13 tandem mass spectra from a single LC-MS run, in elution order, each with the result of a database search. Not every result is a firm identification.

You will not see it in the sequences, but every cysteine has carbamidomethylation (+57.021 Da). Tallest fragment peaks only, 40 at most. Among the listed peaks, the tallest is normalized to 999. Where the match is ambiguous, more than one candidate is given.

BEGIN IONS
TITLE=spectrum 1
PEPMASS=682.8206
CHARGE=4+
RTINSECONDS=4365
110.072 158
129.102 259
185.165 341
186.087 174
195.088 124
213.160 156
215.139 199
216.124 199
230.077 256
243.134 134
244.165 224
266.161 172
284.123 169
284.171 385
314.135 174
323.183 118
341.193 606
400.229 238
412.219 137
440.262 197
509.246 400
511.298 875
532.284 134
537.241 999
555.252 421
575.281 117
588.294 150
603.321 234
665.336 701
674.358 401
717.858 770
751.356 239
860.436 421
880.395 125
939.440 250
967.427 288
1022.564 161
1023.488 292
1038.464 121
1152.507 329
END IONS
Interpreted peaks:
| m/z | ion |
|---|---|
| 532.28 | y4 |
| 603.32 | y5 +A |
| 674.36 | y6 +A |
| 860.44 | y7 +W |
| 717.86 | y12++ |
| 243.13 | b2 +IE |
| 215.14 | a2 |
| 284.12 | internal-PAD |
| 412.22 | internal-PADK |
| 575.28 | internal-PADKY |
Hits:
1. IEKDTMGEM[Dioxidation]QVPADKYWAAQTQR [doubtful]
2. IEKDTM[Dioxidation]GEMQVPADKYWAAQTQR [doubtful]
Localization is not certain.

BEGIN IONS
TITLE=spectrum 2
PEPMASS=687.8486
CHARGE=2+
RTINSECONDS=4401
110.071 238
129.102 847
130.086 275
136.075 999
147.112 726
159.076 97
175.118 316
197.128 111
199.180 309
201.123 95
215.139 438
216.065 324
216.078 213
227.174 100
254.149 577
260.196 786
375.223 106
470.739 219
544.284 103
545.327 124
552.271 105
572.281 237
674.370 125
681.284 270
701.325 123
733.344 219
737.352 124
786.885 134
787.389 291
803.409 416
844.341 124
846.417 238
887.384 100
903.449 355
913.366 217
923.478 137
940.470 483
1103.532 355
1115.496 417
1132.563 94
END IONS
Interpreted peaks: -
Hits: unidentified

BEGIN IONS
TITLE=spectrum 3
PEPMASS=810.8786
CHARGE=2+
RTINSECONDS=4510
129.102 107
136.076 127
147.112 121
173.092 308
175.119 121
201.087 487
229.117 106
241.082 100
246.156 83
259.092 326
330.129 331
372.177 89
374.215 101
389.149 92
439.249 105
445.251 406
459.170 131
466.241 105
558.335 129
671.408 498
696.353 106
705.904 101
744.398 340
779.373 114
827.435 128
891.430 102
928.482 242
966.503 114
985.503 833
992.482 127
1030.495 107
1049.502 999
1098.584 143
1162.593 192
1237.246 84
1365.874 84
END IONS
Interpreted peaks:
| m/z | ion |
|---|---|
| 175.12 | y1 +R |
| 246.16 | y2 +A |
| 374.22 | y4 +GA |
| 445.25 | y5 +A |
| 558.34 | y6 +I |
| 744.40 | y8 +S[Formyl]A |
| 891.43 | y9 +M[Oxidation] |
| 992.48 | y10 +T |
| 1049.50 | y11 +G |
| 1162.59 | y12 +L |
| 201.09 | b2 +AE |
| 330.13 | b3 +E |
| 459.17 | b4 +E |
| 827.44 | y9-CH4SO |
| 928.48 | y10-CH4SO |
| 985.50 | y11-CH4SO |
| 1098.58 | y12-CH4SO |
| 173.09 | a2 |
| 241.08 | internal-EE-H2O |
| 259.09 | internal-EE |
| 372.18 | internal-EEL |
Hits:
1. AEEELGTM[Oxidation]S[Formyl]AIAGAAR [fairly confident]
Precursor mass error: -2.1 ppm
Intensity explained: 74%

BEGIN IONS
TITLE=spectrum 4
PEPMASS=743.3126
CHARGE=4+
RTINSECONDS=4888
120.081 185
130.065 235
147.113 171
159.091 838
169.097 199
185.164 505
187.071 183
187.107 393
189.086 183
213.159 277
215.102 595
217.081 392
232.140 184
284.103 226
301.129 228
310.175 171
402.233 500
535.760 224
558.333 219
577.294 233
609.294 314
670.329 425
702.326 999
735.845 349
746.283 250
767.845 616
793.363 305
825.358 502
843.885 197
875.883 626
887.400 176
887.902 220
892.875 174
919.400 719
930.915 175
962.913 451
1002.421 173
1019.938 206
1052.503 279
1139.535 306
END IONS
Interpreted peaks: -
Hits: unassigned

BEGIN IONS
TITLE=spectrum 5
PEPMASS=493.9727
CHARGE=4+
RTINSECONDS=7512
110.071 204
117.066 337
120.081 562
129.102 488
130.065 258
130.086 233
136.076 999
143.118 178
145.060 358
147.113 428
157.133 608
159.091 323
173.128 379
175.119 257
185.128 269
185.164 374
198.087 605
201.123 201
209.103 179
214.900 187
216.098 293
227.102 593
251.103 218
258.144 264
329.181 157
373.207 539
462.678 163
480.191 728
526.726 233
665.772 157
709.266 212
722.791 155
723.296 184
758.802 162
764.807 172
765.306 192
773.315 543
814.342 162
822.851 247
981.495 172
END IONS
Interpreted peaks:
| m/z | ion |
|---|---|
| 147.11 | y1 +K |
| 373.21 | y3 +PE |
| 665.77 | y10++ |
| 722.79 | y11++ +N |
| 773.32 | y12++ +T |
| 822.85 | y13++ +V |
| 145.06 | b2 +GS |
| 216.10 | b3 +A |
| 329.18 | b4 +L |
| 129.10 | y1-H2O |
| 130.09 | y1-NH3 |
| 258.14 | y2-H2O |
| 764.81 | y12-NH3++ |
| 814.34 | y13-NH3++ |
| 198.09 | b3-H2O |
| 117.07 | a2 |
| 157.13 | internal-AL-CO |
| 173.13 | internal-VT-CO |
| 185.13 | internal-AL |
| 201.12 | internal-VT |
| 227.10 | internal-PE |
| 136.08 | immonium Y |
| 159.09 | immonium W |
| 723.30 | y11++ M+1 |
| 765.31 | y12-NH3++ M+1 |
Hits:
1. GSALVTNYDIWNNNPEK, carrying a calcium ion in place of two protons (+37.947 Da) at an undetermined site [fairly confident]

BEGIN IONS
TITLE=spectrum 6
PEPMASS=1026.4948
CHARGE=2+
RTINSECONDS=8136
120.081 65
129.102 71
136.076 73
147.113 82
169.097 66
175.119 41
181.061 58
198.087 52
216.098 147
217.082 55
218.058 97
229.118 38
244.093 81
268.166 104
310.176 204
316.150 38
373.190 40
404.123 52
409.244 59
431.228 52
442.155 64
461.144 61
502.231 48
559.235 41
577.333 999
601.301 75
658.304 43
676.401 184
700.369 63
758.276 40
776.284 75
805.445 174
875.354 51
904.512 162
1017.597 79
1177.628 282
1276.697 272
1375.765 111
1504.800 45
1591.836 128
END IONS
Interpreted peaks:
| m/z | ion |
|---|---|
| 147.11 | y1 +K |
| 310.18 | y2 +Y |
| 409.24 | y3 +V |
| 577.33 | y5 +PA |
| 676.40 | y6 +V |
| 805.45 | y7 +E |
| 904.51 | y8 +V |
| 1017.60 | y9 +L |
| 1177.63 | y10 +C |
| 1276.70 | y11 +V |
| 1375.77 | y12 +V |
| 1504.80 | y13 +E |
| 1591.84 | y14 +S |
| 218.06 | b2 +GC |
| 461.14 | b4 +N[Deamidated]Q |
| 776.28 | b7 +SEV |
| 875.35 | b8 +V |
| 129.10 | y1-H2O |
| 758.28 | b7-H2O |
| 169.10 | internal-PA |
| 198.09 | internal-QS-H2O |
| 216.10 | internal-QS |
| 217.08 | internal-SE |
| 229.12 | internal-EV |
| 244.09 | internal-N[Deamidated]Q |
| 268.17 | internal-VPA |
| 316.15 | internal-SEV |
| 373.19 | internal-VCL |
| 404.12 | internal-CN[Deamidated]Q |
| 431.23 | internal-PAVY |
| 502.23 | internal-CLVE |
| 136.08 | immonium Y |
Hits:
1. GCN[Deamidated]QSEVVCLVEVPAVYK [tentative]
2. GCNQ[Deamidated]SEVVCLVEVPAVYK [doubtful]
Localization is not certain.

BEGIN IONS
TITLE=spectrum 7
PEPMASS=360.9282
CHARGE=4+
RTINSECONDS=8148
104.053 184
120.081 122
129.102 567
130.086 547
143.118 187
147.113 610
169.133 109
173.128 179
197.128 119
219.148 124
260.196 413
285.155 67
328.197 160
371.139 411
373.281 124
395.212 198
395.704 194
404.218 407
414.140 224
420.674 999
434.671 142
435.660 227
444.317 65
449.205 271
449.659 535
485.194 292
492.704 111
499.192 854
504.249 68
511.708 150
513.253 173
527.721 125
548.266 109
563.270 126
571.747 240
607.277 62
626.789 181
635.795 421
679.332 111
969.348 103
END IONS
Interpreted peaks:
| m/z | ion |
|---|---|
| 147.11 | y1 +K |
| 260.20 | y2 +L |
| 373.28 | y3 +I |
| 444.32 | y4 +A |
| 404.22 | y7++ +PVE[Cation:Ca] |
| 513.25 | y9++ +SM |
| 635.80 | y12++ +GGM |
| 285.16 | b4 |
| 129.10 | y1-H2O |
| 130.09 | y1-NH3 |
| 395.21 | y7-H2O++ |
| 395.70 | y7-NH3++ |
| 504.25 | y9-H2O++ |
| 626.79 | y12-H2O++ |
| 143.12 | a2 |
| 104.05 | immonium M |
Hits:
1. VAGGMSMPVEAILK + a calcium ion in place of two protons (+37.947 Da) (site open) [fairly confident]

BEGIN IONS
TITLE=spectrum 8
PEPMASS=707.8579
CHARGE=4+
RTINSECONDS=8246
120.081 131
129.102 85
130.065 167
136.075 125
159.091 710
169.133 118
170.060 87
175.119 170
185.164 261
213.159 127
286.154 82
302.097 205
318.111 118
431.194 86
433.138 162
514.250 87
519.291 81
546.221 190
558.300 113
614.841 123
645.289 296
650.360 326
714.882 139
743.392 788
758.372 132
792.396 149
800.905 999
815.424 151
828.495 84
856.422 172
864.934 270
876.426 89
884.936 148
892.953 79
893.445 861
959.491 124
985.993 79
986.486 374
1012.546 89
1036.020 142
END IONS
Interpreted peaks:
| m/z | ion |
|---|---|
| 175.12 | y1 +R |
| 959.49 | y8 |
| 558.30 | y9++ +R |
| 614.84 | y10++ +L |
| 650.36 | y11++ +A |
| 714.88 | y12++ +E |
| 743.39 | y13++ +G |
| 800.91 | y14++ +N[Deamidated] |
| 864.93 | y15++ +Q |
| 893.45 | y16++ +G |
| 986.49 | y17++ +W |
| 1036.02 | y18++ +V |
| 213.16 | b2 +VL |
| 514.25 | b5 +DDA |
| 645.29 | b6 +M |
| 758.37 | b7 +I |
| 792.40 | y14-NH3++ |
| 856.42 | y15-NH3++ |
| 884.94 | y16-NH3++ |
| 185.16 | a2 |
| 286.15 | internal-VW |
| 302.10 | internal-DDA |
| 318.11 | internal-DAM |
| 431.19 | internal-DAMI |
| 433.14 | internal-DDAM |
| 136.08 | immonium Y |
| 159.09 | immonium W |
Hits:
1. VLDDAMIVWGQN[Deamidated]GEALRPEQGYPIR [confident]
Precursor mass error: +2.2 ppm
Intensity explained: 84%

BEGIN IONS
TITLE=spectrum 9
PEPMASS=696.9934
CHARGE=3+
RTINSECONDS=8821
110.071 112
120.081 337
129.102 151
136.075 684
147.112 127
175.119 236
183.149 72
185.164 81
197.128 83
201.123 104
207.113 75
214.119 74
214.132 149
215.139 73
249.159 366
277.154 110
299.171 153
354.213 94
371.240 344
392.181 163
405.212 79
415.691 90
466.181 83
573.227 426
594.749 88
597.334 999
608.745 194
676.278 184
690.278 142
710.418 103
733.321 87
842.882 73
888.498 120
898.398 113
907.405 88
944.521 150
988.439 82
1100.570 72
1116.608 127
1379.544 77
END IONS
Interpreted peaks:
| m/z | ion |
|---|---|
| 175.12 | y1 +R |
| 371.24 | y3 +PV |
| 597.33 | y5 +PE |
| 299.17 | y5++ |
| 710.42 | y6 +I |
| 988.44 | y16++ |
| 277.15 | b2 +IY |
| 1379.54 | b11 |
| 354.21 | y3-NH3 |
| 898.40 | y15-NH3++ |
| 249.16 | a2 |
| 197.13 | internal-PV |
| 136.08 | immonium Y |
Hits:
1. IYELMNAVDEYIPEPVR + a calcium ion in place of two protons (+37.947 Da) (site open) [tentative]

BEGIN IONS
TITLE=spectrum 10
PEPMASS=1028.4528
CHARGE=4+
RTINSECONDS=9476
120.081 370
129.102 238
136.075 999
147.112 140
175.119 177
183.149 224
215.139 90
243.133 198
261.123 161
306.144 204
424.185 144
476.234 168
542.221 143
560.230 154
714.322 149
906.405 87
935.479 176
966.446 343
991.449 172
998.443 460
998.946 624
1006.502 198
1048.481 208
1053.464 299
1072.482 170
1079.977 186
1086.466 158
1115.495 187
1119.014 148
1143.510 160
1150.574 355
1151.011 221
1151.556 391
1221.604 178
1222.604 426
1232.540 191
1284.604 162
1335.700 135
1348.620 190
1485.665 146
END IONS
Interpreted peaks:
| m/z | ion |
|---|---|
| 175.12 | y1 +R |
| 714.32 | y5 |
| 1348.62 | y10 |
| 1485.67 | y11 +H |
| 998.44 | y15++ |
| 1079.98 | y16++ +Y |
| 1115.50 | y17++ +A |
| 1151.01 | y18++ +A |
| 1232.54 | y19++ +Y |
| 560.23 | b6 |
| 966.45 | y15-CH4SO++ |
| 1119.01 | y18-CH4SO++ |
| 542.22 | b6-H2O |
| 129.10 | a2 |
| 215.14 | internal-IT |
| 261.12 | internal-YP |
| 306.14 | internal-YAA |
| 424.19 | internal-YPY |
| 120.08 | immonium F |
| 136.08 | immonium Y |
| 998.95 | y15++ M+1 |
Hits:
1. GVDSSNPMFNTFANYYAAYPYYSHGMWFITQM[Oxidation]YR picked at isotope +2 [fairly confident]
Intensity explained: 58%

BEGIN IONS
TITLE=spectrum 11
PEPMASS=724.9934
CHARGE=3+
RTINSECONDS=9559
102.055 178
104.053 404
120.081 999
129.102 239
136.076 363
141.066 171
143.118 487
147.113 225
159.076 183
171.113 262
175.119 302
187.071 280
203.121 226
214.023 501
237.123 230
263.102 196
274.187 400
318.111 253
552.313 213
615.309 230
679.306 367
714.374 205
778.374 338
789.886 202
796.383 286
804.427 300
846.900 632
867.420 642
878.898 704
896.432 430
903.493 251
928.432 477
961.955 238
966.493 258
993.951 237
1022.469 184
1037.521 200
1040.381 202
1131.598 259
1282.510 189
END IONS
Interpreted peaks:
| m/z | ion |
|---|---|
| 175.12 | y1 +R |
| 274.19 | y2 +V |
| 679.31 | y5 +EM[Oxidation]E |
| 778.37 | y6 +V |
| 878.90 | y14++ |
| 928.43 | y15++ +V |
| 993.95 | y16++ +M |
| 187.07 | b2 +AD |
| 318.11 | b3 +M |
| 1040.38 | b9 |
| 1282.51 | b11 +LE |
| 615.31 | y5-CH4SO |
| 714.37 | y6-CH4SO |
| 846.90 | y14-CH4SO++ |
| 896.43 | y15-CH4SO++ |
| 961.96 | y16-CH4SO++ |
| 159.08 | a2 |
| 102.06 | immonium E |
| 104.05 | immonium M |
Hits:
1. ADMVDDEELLELVEM[Oxidation]EVR + a sodium ion in place of a proton (+21.982 Da) (site open) [fairly confident]

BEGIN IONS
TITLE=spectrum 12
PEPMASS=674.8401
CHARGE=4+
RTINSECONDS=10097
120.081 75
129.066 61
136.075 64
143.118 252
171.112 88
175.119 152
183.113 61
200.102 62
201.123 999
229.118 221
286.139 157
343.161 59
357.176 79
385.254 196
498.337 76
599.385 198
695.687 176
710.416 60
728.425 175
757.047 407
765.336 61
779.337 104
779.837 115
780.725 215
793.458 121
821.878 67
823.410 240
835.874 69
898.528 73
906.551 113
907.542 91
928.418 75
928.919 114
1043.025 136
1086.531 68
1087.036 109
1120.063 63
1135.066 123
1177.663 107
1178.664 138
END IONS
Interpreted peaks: -
Hits: not identified

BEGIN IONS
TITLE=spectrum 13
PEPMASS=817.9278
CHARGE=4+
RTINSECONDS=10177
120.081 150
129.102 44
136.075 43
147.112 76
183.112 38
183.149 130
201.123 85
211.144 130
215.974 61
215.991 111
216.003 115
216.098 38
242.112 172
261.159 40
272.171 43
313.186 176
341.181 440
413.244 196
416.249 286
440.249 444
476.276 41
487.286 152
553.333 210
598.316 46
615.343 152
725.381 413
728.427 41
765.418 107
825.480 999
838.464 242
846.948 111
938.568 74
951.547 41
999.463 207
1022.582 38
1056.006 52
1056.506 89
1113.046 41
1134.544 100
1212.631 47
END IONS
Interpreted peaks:
| m/z | ion |
|---|---|
| 147.11 | y1 +K |
| 416.25 | y4 +PTA |
| 487.29 | y5 +A |
| 615.34 | y6 +Q |
| 728.43 | y7 +I |
| 825.48 | y8 +P |
| 413.24 | y8++ |
| 938.57 | y9 +I |
| 1212.63 | y12 +GGC |
| 242.11 | b3 +[Delta:H(2)C(2)]-TGG |
| 341.18 | b4 +V |
| 440.25 | b5 +V |
| 553.33 | b6 +I |
| 725.38 | b8 +GD |
| 838.46 | b9 +I |
| 951.55 | b10 +I |
| 1022.58 | b11 +A |
| 129.10 | y1-H2O |
| 201.12 | y2-NH3 |
| 598.32 | y6-NH3 |
| 313.19 | a4 |
| 183.15 | internal-PI-CO |
| 211.14 | internal-PI |
| 216.10 | internal-NT |
| 261.16 | internal-IF |
| 120.08 | immonium F |
Hits:
1. [Delta:H(2)C(2)]-TGGVVIGDIIAPIFFNTAEDGGCIPIQAPTAK [fairly confident]
Precursor mass error: -0.9 ppm
Intensity explained: 81%

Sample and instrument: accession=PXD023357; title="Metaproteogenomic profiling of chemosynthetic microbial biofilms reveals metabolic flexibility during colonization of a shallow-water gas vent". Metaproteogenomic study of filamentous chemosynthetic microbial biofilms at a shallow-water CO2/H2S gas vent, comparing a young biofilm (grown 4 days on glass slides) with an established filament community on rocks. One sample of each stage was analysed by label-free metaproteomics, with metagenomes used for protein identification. Proteins extracted in Laemmli buffer with DTT, sonication, 95 °C, then urea; SDS-PAGE in-gel tryptic digest; label-free nanoLC-MS/MS on C18 with Q Exactive HF, data-dependent top-20 HCD; X!Tandem search against metagenomes. Conditions of this sample: organism: microbial mat metagenome (Epsilon- and Gammaproteobacteria); material: filamentous microbial biofilm; setting: shallow-water marine gas vent, about 3 m depth; extract: total protein, Laemmli buffer and urea, in-gel trypsin digest; method: label-free nanoLC-MS/MS, C18, Q Exactive HF, data-dependent acquisition. Proteins were cut into peptides with trypsin.